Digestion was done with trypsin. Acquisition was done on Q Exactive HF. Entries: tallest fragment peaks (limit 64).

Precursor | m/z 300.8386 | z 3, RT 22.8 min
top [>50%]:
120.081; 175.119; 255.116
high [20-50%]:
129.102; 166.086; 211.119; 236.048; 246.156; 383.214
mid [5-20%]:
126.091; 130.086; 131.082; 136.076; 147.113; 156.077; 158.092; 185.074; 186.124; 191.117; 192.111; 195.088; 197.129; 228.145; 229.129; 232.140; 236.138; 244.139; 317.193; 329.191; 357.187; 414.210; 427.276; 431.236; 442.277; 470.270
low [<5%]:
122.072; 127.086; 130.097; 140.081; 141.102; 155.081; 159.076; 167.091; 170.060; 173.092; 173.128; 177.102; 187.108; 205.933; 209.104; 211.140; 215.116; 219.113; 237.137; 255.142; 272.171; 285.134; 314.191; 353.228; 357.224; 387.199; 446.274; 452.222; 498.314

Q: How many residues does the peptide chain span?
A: The peptide has 8 residues.

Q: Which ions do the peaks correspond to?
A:
175.119	y1+
246.156	y2+
317.193	y3+
431.236	y4+
228.145	b2+
357.187	b3+
470.270	b4+
158.092	y1-NH3+
229.129	y2-NH3+
414.210	y4-NH3+
211.119	b2-NH3+
329.191	a3+
442.277	a4+

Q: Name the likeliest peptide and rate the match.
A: ARELNAAR
Conf.: high

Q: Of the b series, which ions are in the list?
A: b2, b3 and b4.

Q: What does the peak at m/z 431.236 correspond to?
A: The peak at m/z 431.236 comes from y4+, that is, the last 4 residues (NAAR), charge 1+.